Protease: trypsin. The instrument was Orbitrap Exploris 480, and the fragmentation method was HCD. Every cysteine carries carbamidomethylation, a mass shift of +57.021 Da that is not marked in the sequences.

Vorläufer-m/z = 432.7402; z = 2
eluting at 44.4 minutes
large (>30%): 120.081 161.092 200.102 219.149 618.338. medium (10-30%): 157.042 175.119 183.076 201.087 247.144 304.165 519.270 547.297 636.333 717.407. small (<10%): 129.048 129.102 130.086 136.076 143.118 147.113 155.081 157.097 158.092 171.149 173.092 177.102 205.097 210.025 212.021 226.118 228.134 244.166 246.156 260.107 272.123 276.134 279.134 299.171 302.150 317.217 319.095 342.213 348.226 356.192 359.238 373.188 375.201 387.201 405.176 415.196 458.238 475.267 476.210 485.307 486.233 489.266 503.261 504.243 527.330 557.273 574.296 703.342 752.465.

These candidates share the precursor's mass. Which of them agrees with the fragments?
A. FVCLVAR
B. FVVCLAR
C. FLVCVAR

Option: B; peptide: FVVCLAR. Count the b and y ions that match: 5 for A, 7 for B and 3 for C.

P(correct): 99%
Marked peaks: [(120.081, "imm. F"), (618.338, "y5"), (219.149, "a2"), (519.270, "y4"), (247.144, "b2"), (175.119, "y1"), (717.407, "y6"), (359.238, "y3"), (260.107, "int(VC)"), (246.156, "y2"), (342.213, "y3-17"), (373.188, "int(VCL)"), (158.092, "y1-17")]